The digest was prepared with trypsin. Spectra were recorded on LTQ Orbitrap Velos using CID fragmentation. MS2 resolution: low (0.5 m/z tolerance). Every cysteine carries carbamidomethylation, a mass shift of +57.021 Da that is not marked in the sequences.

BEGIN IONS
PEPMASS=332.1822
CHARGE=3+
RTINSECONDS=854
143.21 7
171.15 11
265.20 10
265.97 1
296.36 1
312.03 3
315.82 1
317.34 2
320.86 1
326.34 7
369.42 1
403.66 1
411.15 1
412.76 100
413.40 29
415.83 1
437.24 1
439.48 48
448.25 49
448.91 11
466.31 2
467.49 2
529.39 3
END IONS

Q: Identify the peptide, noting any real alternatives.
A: VASAHPDGIK
Certainty: secure
Other candidates: n/a

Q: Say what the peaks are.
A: 529.39 is y5, 265.20 is y5^2, 412.76 is y8^2, 448.25 is y9^2, 171.15 is b2, 439.48 is y9-H2O^2, 143.21 is a2, 326.34 is precursor-H2O^3

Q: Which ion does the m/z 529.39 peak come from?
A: The signal at m/z 529.39 corresponds to y5, namely the last 5 residues (PDGIK), charge 1+.